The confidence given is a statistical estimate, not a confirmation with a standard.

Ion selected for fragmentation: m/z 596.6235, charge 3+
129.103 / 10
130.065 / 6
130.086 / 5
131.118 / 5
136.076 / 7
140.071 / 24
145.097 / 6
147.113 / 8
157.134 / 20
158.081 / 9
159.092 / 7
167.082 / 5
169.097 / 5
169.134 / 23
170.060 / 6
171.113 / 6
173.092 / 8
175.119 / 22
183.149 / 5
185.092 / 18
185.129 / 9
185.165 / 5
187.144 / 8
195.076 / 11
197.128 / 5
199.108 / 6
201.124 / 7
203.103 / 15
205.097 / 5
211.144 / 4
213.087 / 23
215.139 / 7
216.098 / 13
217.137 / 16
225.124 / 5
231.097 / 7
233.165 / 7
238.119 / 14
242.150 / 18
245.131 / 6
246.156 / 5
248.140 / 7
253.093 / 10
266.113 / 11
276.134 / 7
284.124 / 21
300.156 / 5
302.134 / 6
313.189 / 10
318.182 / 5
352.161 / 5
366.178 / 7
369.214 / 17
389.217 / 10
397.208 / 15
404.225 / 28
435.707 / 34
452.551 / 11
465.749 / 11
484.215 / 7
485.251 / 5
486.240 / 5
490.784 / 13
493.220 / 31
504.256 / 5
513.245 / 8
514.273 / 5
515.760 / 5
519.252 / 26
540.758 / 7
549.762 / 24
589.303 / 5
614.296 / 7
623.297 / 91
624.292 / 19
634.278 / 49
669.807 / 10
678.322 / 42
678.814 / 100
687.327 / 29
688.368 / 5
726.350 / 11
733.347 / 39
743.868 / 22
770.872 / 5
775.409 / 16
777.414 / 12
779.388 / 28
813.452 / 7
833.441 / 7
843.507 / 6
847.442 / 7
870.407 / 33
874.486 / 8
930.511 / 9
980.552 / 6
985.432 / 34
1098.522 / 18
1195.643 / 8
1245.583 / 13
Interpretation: ETALQFLDHVDDSAAR 0.99
Formula: C76H118N22O28
Calculated monoisotopic mass: 1786.8486 Da
Mass error: +0.0 ppm
Intensity explained: 64%
Bonds covered: 13 of 15
Source protein: Shikimate dehydrogenase (NADP(+)) (aroE, A0A3G8M9K3)
Observed mass: 1786.849 Da
Assigned peaks: 145.097 TA-CO internal, 157.134 AL-CO internal, 173.092 TA internal, 175.119 y1, 185.129 AL internal, 203.103 a2, 213.087 b2-H2O, 231.097 b2, 242.150 LQ internal, 246.156 y2, 248.140 QF-CO internal, 253.093 DH internal, 276.134 QF internal, 284.124 b3-H2O, 302.134 b3, 313.189 ALQ internal, 352.161 DHV internal, 366.178 LDH internal, 389.217 LQF internal, 397.208 b4-H2O, 404.225 y4, 435.707 y8++, 484.215 y9-H2O++, 493.220 y9++, 513.245 FLDH internal, 519.252 y5, 540.758 y10-H2O++, 549.762 y10++, 614.296 y11-H2O++, 623.297 y11++, 634.278 y6, 678.322 y12-H2O++, 678.814 y12-NH3++, 687.327 y12++, 733.347 y7, 743.868 y13++, 770.872 y14-NH3++, 779.388 y14++, 870.407 y8, 985.432 y9, 1098.522 y10, 1245.583 y11

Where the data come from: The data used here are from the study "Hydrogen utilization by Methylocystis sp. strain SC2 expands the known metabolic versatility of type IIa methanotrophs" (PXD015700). Taxon: Methylocystis hydrogenophila. Sample details: strain: SC2; material: cells. Digestion of the proteins employed trypsin. The measurements were made on Q Exactive.